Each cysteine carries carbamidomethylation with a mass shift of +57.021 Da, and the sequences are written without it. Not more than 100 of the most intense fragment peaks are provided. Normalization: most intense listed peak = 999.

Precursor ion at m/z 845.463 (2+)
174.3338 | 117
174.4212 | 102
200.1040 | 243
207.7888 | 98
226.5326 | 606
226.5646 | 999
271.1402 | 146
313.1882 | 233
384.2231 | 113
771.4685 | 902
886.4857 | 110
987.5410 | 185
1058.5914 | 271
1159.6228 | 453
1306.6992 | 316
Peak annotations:
- 200.1040: int(AQ)
- 271.1402: int(AQA)
- 313.1882: b3
- 384.2231: b4
- 771.4685: y7
- 886.4857: y8
- 987.5410: y9
- 1058.5914: y10
- 1159.6228: y11
- 1306.6992: y12
Best candidate: IAQAFTATDPSVIVTR (90%)
Precursor neutral mass: 1688.911 Da; Stretches of unproven order: I1-Q3, P10-R16

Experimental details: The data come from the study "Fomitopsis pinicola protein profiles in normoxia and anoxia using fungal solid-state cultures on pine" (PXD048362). Sampled organism(s): Fomitopsis pinicola. The sample was digested using trypsin. MS/MS acquired on Orbitrap Exploris 480.